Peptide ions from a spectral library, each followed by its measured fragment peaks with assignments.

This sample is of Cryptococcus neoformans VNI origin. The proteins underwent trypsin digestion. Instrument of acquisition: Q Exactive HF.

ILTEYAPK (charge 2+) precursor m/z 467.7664
[821.441,0.05] = y7
[803.426,0.01] = y7-H2O
[708.356,0.34] = y6
[690.340,0.03] = y6-H2O
[607.309,0.03] = y5
[575.314,0.01]
[478.266,0.06] = y4
[476.246,0.03]
[465.199,0.02] = TEYA internal
[458.761,0.05] = precursor-H2O^2
[402.218,0.04] = y7-H2O^2
[400.230,0.01]
[394.159,0.03] = TEY internal
[375.198,0.01]
[359.135,0.02]
[328.222,0.01] = b3
[315.203,0.05] = y3
[244.165,0.19] = y2
[244.108,0.03]
[231.098,0.02] = TE internal
[227.175,0.22] = b2
[226.156,0.02] = y2-H2O
[216.113,0.02]
[215.139,0.02] = LT internal
[213.900,0.08]
[201.123,0.01]
[199.181,0.59] = a2
[187.144,0.01] = LT-CO internal
[187.087,0.02]
[175.119,0.02]
[147.113,0.03] = y1
[143.118,0.02]
[136.076,0.03] = Y immonium
[134.045,0.02]
[132.081,0.02]
[130.086,0.01] = y1-NH3
[129.102,0.04] = y1-H2O
[120.081,0.08]
[110.072,0.03]
[104.053,0.01]
[88.040,0.01]
[86.097,1.00] = L/I immonium
[84.081,0.03] = K-NH3 immonium
[74.061,0.03] = T immonium
[72.081,0.06]
[70.066,0.04] = P immonium
[69.071,0.02]
[56.050,0.01]
Chance of being right: 0.99

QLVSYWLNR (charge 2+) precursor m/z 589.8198
[937.484,0.07] = y7
[838.420,0.20] = y6
[751.386,0.13] = y5
[732.336,0.07]
[585.303,0.11]
[580.814,0.54] = precursor-H2O^2
[576.248,0.05]
[556.277,0.06]
[548.777,0.04]
[475.250,0.05]
[438.234,0.08]
[429.211,0.09]
[411.223,0.10] = b4-NH3
[410.240,0.04] = b4-H2O
[402.245,0.28] = y3
[401.217,0.10]
[393.212,0.16]
[376.196,0.04] = y5^2
[341.218,0.18] = b3
[324.191,0.17] = b3-NH3
[323.207,0.12] = b3-H2O
[310.175,0.08]
[296.196,0.12]
[289.161,0.18] = y2
[243.134,0.09]
[242.149,0.42] = b2
[228.170,0.06]
[225.123,0.16] = b2-NH3
[224.139,0.31] = b2-H2O
[223.108,0.12]
[217.081,0.04]
[215.139,0.58]
[214.155,0.57] = a2
[205.097,0.05]
[201.123,0.04]
[197.128,0.34]
[196.144,0.19]
[187.144,0.28]
[187.108,0.10] = VS internal
[185.165,0.04]
[183.149,0.04]
[177.102,0.13]
[175.119,0.14] = y1
[173.128,0.05]
[159.113,0.05] = VS-CO internal
[159.091,0.04] = W immonium
[147.113,0.18]
[136.076,0.16] = Y immonium
[130.086,0.04]
[129.102,0.39]
[129.066,0.05]
[120.081,0.28]
[110.072,0.04]
[102.055,0.13]
[101.071,0.16] = a1
[86.097,0.55] = L/I immonium
[84.081,0.04]
[84.045,0.11] = Q-NH3 immonium
[74.061,0.04]
[72.081,1.00] = V immonium
[70.066,0.21]
[60.045,0.08] = S immonium
[56.050,0.06]
[55.055,0.04]
Chance of being right: 0.99

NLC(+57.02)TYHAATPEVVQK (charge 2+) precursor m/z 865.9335
[860.371,0.08] = b7
[790.427,0.06]
[789.328,0.07] = b6
[752.367,0.07] = y13^2
[699.401,0.21] = y6
[634.264,0.07] = b5-H2O
[509.251,0.06]
[481.168,0.06]
[479.718,0.06]
[473.308,0.19] = y4
[428.087,0.05]
[407.526,0.06]
[388.163,0.08] = b3
[374.239,0.33] = y3
[371.192,0.13]
[343.197,0.08]
[329.019,0.07]
[326.171,0.07] = PEV internal
[275.171,0.45] = y2
[272.124,0.41]
[260.559,0.06]
[258.145,0.26] = y2-NH3
[257.160,0.15] = y2-H2O
[249.370,0.05]
[228.134,0.16] = b2
[227.103,0.06] = PE internal
[213.061,0.05]
[213.056,0.27]
[213.042,1.00]
[203.124,0.05]
[200.139,0.16] = a2
[165.920,0.06]
[147.113,0.28] = y1
[133.043,0.19] = C(cam) immonium
[130.086,0.08] = y1-NH3
[129.102,0.13] = y1-H2O
[118.926,0.06]
[101.357,0.06]
[101.071,0.10] = Q immonium
[84.081,0.05] = K-NH3 immonium
[84.045,0.07] = E-H2O immonium
[79.223,0.05]
[77.384,0.05]
[73.245,0.05]
[72.081,0.18] = V immonium
[59.516,0.05]
[58.111,0.05]
[55.412,0.06]
Chance of being right: 0.99

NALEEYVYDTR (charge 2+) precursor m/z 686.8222
[945.431,0.04] = y7
[858.492,0.05]
[816.387,0.10] = y6
[745.408,0.17]
[720.321,0.03] = b6
[677.823,0.03] = precursor-H2O^2
[653.324,0.16] = y5
[644.360,0.22]
[626.282,0.03]
[598.284,0.04]
[557.256,0.07] = b5
[554.256,0.30] = y4
[540.228,0.03] = b5-NH3
[513.198,0.14]
[485.203,0.06]
[463.218,0.04]
[428.213,0.13] = b4
[418.266,0.03]
[411.186,0.04] = b4-NH3
[410.204,0.02] = b4-H2O
[406.197,0.03]
[400.219,0.03] = a4
[391.193,0.13] = y3
[384.155,0.14]
[372.176,0.08] = LEE internal
[350.134,0.08]
[339.134,0.04]
[299.171,0.68] = b3
[293.113,0.18] = EY internal
[282.144,0.10] = b3-NH3
[281.161,0.06] = b3-H2O
[276.166,0.38] = y2
[271.176,0.12] = a3
[265.118,0.06] = EY-CO internal
[259.092,0.03] = EE internal
[254.149,0.04]
[243.134,0.18] = LE internal
[240.134,0.03]
[221.092,0.20]
[218.150,0.05]
[215.139,0.09] = LE-CO internal
[203.103,0.03]
[201.124,0.02]
[199.180,0.04]
[193.097,0.05]
[186.087,0.81] = b2
[185.128,0.07] = AL internal
[175.119,0.05] = y1
[158.092,0.53] = a2
[157.133,0.05] = AL-CO internal
[147.113,0.07]
[141.066,0.06]
[136.076,0.88] = Y immonium
[130.086,0.02]
[129.102,0.12]
[120.081,0.07]
[113.071,0.03]
[102.055,0.03] = E immonium
[88.040,0.12] = D immonium
[87.056,0.06] = a1
[86.097,1.00] = L/I immonium
[84.081,0.04]
[72.081,0.12] = V immonium
[70.066,0.06]
Chance of being right: 0.99